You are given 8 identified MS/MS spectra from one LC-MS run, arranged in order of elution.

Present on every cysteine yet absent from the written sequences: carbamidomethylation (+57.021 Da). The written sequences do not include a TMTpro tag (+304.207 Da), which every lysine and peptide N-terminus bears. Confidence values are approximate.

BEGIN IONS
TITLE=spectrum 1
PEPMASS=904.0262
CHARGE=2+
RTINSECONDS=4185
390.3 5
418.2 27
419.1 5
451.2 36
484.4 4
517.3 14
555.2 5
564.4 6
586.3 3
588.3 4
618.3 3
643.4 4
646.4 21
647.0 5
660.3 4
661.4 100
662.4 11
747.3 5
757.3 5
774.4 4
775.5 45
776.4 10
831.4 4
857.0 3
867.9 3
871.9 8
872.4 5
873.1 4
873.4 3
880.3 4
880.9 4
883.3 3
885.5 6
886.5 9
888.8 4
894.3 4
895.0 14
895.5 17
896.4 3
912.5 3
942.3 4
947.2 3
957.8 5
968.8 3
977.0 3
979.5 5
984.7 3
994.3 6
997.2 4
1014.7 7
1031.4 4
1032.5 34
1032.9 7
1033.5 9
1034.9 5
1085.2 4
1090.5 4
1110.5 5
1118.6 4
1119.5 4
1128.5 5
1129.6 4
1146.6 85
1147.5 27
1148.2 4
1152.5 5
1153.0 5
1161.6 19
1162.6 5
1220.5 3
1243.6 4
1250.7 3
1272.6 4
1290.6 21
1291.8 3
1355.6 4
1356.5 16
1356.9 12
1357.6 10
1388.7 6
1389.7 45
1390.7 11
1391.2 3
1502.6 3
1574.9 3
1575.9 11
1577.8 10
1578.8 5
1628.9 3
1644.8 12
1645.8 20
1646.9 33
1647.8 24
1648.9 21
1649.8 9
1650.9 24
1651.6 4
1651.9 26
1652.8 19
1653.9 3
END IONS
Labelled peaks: 451.2 (y1), 564.4 (y2), 661.4 (y3), 1161.6 (y7), 1290.6 (y8), 1389.7 (y9), 418.2 (b1), 517.3 (b2), 646.4 (b3), 1146.6 (b7), 1243.6 (b8), 643.4 (y3-H2O), 885.5 (y5-H2O), 1272.6 (y8-H2O), 1128.5 (b7-H2O), 390.3 (a1), 618.3 (a3), 747.3 (a4), 1118.6 (a7), 775.5 (y4 or b4), 886.5 (y5-NH3 or b5-H2O), 1032.5 (y6 or b6), 895.0 (parent-H2O++), 419.1 (b1 13C), 662.4 (y3 13C), 1147.5 (b7 13C), 1162.6 (y7 13C), 1291.8 (y8 13C), 1390.7 (y9 13C)
Likeliest peptide: IVEEEQNPLK (confident)
Molecular formula: C68[13C]14H137N15[15N]4O25
Calculated mass: 1806.0384 Da

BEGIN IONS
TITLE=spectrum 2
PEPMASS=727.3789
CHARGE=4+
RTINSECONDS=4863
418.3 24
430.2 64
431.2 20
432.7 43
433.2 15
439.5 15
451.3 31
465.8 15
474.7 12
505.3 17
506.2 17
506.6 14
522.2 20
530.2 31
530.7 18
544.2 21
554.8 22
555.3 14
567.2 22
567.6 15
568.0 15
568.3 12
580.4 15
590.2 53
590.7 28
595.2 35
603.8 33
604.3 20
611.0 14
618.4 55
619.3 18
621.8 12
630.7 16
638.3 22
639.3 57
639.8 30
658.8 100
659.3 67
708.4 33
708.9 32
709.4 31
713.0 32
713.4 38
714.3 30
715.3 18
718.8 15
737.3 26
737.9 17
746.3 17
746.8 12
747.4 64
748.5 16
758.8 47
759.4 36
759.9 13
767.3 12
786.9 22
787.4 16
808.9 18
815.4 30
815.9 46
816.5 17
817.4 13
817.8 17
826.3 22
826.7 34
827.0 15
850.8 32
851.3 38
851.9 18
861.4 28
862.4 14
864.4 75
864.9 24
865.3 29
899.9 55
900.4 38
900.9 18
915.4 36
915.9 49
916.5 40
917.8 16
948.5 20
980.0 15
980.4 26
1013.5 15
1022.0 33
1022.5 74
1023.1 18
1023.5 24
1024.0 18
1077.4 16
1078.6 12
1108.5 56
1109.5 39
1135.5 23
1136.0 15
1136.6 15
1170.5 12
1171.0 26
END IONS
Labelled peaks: 430.2 (y4), 567.2 (y5), 638.3 (y6), 767.3 (y7), 864.4 (y8), 1108.5 (y10), 658.8 (y12++), 708.4 (y13++), 758.8 (y14++), 815.9 (y15++), 851.3 (y16++), 915.9 (y17++), 980.0 (y18++), 418.3 (b1), 505.3 (b2), 618.4 (b3), 747.4 (b4), 861.4 (b5), 899.9 (b14++), 1022.5 (b16++), 1170.5 (b19++), 948.5 (b6 or b15++), 431.2 (y4 13C), 619.3 (b3 13C), 748.5 (b4 13C), 862.4 (b5 13C), 1109.5 (y10 13C)
Likeliest peptide: ISIENSEEALTVHAPFPEAHPASR (confident)
Molecular formula: C122[13C]7H201N33[15N]2O41
Calculated mass: 2905.4895 Da

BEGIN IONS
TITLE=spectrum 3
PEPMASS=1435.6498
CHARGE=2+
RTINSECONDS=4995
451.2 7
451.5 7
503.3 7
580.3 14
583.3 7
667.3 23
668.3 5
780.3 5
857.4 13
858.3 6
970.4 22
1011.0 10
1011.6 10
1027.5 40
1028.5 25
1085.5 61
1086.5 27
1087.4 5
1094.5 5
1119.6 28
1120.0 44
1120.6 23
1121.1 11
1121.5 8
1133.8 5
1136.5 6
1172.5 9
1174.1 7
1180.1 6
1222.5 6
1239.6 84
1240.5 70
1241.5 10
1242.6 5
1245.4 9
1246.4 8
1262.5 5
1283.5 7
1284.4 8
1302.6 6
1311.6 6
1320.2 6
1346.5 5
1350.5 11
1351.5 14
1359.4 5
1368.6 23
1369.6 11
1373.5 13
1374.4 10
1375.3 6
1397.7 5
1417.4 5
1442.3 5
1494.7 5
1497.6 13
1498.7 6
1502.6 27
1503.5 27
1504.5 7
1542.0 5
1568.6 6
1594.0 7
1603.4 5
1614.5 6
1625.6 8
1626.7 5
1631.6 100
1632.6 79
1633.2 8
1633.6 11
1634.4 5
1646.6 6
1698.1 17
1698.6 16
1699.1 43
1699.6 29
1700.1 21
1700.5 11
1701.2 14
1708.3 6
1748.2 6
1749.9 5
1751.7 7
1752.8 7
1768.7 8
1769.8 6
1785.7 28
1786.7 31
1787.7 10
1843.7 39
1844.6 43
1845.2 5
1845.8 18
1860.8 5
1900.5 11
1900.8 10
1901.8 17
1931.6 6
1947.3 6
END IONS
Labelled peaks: 451.2 (y1), 580.3 (y2), 667.3 (y3), 780.3 (y4), 1027.5 (y6), 1239.6 (y8), 1368.6 (y9), 1497.6 (y10), 1785.7 (y12), 1900.8 (y13), 583.3 (b2), 857.4 (b4), 970.4 (b5), 1085.5 (b6), 1245.4 (b7), 1373.5 (b8), 1502.6 (b9), 1631.6 (b10), 1843.7 (b12), 1222.5 (y8-NH3), 1350.5 (y9-H2O), 1351.5 (y9-NH3), 1768.7 (y12-NH3), 1614.5 (b10-NH3), 668.3 (y3 13C), 858.3 (b4 13C), 1028.5 (y6 13C), 1086.5 (b6 13C), 1240.5 (y8 13C), 1246.4 (b7 13C), 1369.6 (y9 13C), 1374.4 (b8 13C), 1498.7 (y10 13C), 1503.5 (b9 13C), 1632.6 (b10 13C), 1769.8 (y12-NH3 13C), 1786.7 (y12 13C), 1844.6 (b12 13C)
Likeliest peptide: FMCNLDCQEEPDSCISEK (confident)
Molecular formula: C106[13C]14H190N26[15N]4O42S4
Calculated mass: 2869.2888 Da
Protein match: Alpha-galactosidase (GLA, A0A1D5QJU3)

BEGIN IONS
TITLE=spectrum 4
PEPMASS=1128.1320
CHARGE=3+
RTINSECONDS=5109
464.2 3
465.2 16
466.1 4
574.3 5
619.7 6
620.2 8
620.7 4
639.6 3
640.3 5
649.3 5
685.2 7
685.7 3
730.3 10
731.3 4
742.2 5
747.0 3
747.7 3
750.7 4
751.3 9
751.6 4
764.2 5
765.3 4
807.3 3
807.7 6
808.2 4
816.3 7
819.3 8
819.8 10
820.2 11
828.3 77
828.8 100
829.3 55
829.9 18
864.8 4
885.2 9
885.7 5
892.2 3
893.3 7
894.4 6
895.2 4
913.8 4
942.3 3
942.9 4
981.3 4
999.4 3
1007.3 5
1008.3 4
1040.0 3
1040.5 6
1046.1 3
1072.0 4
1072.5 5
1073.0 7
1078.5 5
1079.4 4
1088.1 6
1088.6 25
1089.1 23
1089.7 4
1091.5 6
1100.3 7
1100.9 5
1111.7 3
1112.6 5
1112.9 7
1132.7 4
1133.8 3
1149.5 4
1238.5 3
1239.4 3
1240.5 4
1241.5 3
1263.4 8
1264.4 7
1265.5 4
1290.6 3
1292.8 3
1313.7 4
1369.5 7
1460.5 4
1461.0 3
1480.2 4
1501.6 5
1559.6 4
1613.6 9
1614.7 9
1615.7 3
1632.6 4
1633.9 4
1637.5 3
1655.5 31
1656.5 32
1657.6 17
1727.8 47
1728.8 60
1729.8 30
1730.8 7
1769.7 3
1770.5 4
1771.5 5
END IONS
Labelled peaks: 464.2 (y3), 649.3 (y5), 764.2 (y6), 1655.5 (y13), 828.8 (y13++), 1769.7 (y14), 885.2 (y14++), 1073.0 (y17++), 465.2 (b1), 730.3 (b4), 1078.5 (b7), 1238.5 (b8), 1369.5 (b9), 751.3 (b10++), 1613.6 (b11), 1727.8 (b12), 820.2 (y13-NH3++), 466.1 (b1 13C), 1079.4 (b7 13C), 1614.7 (b11 13C), 1656.5 (y13 13C), 1728.8 (b12 13C), 1770.5 (y14 13C)
Likeliest peptide: CPPAYGQCMMLNPPNYCEMDGQCER (confident)
Molecular formula: C132[13C]7H213N37[15N]2O45S7
Calculated mass: 3381.3798 Da
Protein match: WAP four-disulfide core domain protein 5 (SLPI, A0A5F7ZQ54)

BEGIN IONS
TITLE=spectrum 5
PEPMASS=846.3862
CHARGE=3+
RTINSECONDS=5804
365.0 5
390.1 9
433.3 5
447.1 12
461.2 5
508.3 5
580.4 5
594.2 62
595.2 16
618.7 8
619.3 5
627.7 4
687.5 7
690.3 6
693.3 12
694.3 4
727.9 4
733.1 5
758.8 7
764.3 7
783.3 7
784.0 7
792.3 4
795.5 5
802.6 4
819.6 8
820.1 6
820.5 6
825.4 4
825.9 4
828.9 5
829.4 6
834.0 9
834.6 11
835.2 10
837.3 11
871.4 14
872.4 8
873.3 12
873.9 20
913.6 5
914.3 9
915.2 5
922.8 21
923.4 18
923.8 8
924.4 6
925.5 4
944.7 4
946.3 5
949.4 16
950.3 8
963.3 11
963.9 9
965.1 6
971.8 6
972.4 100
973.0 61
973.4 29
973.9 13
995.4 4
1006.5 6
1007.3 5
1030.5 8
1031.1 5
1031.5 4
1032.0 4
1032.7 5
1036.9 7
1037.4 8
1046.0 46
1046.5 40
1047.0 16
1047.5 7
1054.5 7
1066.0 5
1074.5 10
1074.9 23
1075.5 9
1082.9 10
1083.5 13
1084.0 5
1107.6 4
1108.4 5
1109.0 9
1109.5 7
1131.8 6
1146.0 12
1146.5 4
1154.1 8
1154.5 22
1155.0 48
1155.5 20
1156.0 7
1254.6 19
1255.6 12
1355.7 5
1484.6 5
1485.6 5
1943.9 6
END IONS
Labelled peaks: 390.1 (y3), 447.1 (y4), 594.2 (y5), 693.3 (y6), 792.3 (y7), 433.3 (b1), 949.4 (b5), 1006.5 (b6), 1107.6 (b7), 1254.6 (b8), 1355.7 (b9), 1484.6 (b10), 873.9 (b12++), 922.8 (b13++), 1943.9 (b14), 972.4 (b14++), 1046.0 (b15++), 1074.9 (b16++), 1155.0 (b17++), 1146.0 (b17-H2O++ or b17-NH3++), 595.2 (y5 13C), 694.3 (y6 13C), 950.3 (b5 13C), 1007.3 (b6 13C), 1255.6 (b8 13C), 1485.6 (b10 13C)
Likeliest peptide: QCQDLGTFTENM(ox)VVFGCPN (probable)
Molecular formula: C101[13C]7H166N26[15N]2O36S3
Calculated mass: 2536.1357 Da

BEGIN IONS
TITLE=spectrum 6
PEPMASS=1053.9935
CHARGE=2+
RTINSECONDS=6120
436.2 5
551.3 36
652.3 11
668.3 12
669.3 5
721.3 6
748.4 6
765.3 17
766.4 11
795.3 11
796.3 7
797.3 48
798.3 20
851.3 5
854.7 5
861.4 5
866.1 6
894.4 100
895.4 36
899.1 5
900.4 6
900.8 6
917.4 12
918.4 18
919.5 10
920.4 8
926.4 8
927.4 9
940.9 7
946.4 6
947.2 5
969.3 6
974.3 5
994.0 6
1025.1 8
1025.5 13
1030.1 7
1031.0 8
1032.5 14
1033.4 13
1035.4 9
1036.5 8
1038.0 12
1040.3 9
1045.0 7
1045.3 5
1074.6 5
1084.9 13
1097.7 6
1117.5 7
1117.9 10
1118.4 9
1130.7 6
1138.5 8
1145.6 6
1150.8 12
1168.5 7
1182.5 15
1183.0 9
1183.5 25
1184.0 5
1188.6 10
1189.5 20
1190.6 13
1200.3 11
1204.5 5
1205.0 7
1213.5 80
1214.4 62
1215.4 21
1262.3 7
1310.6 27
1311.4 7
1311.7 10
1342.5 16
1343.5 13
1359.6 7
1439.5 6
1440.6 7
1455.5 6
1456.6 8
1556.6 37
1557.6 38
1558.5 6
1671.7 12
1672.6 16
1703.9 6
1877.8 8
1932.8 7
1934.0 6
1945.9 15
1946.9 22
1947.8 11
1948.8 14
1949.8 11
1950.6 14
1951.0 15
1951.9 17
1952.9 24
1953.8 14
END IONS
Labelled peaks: 668.3 (y6), 797.3 (y7), 969.3 (y9), 1213.5 (y11), 1342.5 (y12), 1455.5 (y13), 1556.6 (y14), 1671.7 (y15), 436.2 (b1), 551.3 (b2), 652.3 (b3), 765.3 (b4), 894.4 (b5), 1138.5 (b7), 1310.6 (b9), 1439.5 (b10), 1932.8 (b15), 748.4 (b4-NH3), 1045.0 (parent-H2O++), 669.3 (y6 13C), 766.4 (b4 13C), 798.3 (y7 13C), 895.4 (b5 13C), 1214.4 (y11 13C), 1343.5 (y12 13C), 1440.6 (b10 13C), 1557.6 (y14 13C), 1934.0 (b15 13C)
Likeliest peptide: MDTLEPFGDEFSGMAR (confident)
Molecular formula: C85[13C]7H140N20[15N]2O30S2
Calculated mass: 2105.9723 Da

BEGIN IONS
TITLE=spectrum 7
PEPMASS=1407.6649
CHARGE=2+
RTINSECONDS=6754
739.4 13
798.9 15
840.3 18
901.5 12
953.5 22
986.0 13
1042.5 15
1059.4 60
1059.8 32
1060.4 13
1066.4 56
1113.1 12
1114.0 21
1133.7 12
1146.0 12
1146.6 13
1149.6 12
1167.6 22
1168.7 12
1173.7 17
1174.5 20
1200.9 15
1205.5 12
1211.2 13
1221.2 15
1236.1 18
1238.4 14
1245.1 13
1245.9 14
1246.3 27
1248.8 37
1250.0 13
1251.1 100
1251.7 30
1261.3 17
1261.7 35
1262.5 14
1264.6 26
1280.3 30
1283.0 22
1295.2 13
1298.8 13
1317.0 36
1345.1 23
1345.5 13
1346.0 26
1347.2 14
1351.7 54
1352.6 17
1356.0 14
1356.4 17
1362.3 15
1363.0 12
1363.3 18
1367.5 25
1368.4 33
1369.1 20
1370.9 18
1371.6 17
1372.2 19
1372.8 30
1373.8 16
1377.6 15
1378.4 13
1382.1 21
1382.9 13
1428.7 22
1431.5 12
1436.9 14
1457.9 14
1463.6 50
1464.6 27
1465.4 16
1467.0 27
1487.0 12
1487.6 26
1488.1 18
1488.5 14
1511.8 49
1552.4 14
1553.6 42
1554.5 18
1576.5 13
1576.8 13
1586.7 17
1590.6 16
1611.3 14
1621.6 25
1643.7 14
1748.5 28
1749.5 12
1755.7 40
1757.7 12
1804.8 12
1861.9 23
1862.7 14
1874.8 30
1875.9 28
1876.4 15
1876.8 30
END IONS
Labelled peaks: 1059.4 (y8), 1174.5 (y9), 1261.7 (y10), 1463.6 (y12), 1576.5 (y13), 1748.5 (y15), 1861.9 (y16), 840.3 (b4), 953.5 (b5), 1066.4 (b6), 1167.6 (b7), 1238.4 (b8), 1351.7 (b9), 1553.6 (b11), 1755.7 (b13), 1149.6 (b7-H2O), 1168.7 (b7 13C), 1262.5 (y10 13C), 1352.6 (b9 13C), 1464.6 (y12 13C), 1554.5 (b11 13C), 1749.5 (y15 13C), 1862.7 (y16 13C)
Likeliest peptide: EYNELLTAISDSDYYTDDINR (probable)
Molecular formula: C116[13C]7H185N27[15N]2O46
Calculated mass: 2813.3204 Da

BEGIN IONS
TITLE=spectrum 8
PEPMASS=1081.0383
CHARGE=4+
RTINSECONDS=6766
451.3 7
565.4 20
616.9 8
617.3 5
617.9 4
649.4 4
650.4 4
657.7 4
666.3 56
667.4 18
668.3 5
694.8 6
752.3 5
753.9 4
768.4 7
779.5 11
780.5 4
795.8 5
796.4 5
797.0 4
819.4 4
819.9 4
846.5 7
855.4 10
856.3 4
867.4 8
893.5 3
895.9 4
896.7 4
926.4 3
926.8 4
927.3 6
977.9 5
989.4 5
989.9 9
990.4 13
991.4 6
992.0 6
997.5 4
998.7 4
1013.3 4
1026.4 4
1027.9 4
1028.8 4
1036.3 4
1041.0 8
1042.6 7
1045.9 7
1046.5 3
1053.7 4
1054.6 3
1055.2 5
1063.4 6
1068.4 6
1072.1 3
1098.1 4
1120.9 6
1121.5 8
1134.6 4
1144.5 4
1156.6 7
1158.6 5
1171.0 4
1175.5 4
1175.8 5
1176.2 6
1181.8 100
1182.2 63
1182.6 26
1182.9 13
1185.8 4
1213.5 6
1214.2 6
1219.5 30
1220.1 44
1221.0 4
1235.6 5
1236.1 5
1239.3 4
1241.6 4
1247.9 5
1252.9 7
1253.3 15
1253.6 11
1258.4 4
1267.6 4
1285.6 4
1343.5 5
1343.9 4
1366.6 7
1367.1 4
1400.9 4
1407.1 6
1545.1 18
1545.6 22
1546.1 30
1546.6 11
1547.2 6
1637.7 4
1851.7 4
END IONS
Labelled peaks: 451.3 (y1), 565.4 (y2), 666.3 (y3), 779.5 (y4), 616.9 (y8++), 846.5 (y12++), 1171.0 (y17++), 768.4 (b4), 855.4 (b5), 1637.7 (b12), 1121.5 (b17++), 1545.6 (b24++), 649.4 (y3-NH3), 667.4 (y3 13C), 780.5 (y4 13C), 856.3 (b5 13C)
Likeliest peptide: TFSQSPQGEEELDVEFLMEETSDRPENLITNK (confident)
Molecular formula: C174[13C]14H296N42[15N]4O67S
Calculated mass: 4320.1241 Da

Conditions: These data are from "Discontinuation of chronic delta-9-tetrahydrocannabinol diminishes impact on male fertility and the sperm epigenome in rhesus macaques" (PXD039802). The biological source of the sample is Macaca mulatta. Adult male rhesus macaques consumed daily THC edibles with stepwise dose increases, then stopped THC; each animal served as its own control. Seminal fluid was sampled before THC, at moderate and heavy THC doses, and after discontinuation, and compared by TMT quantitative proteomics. enzyme=trypsin. Measurements were performed with Orbitrap Fusion as the instrument. Fragment m/z values are accurate only to about 0.5.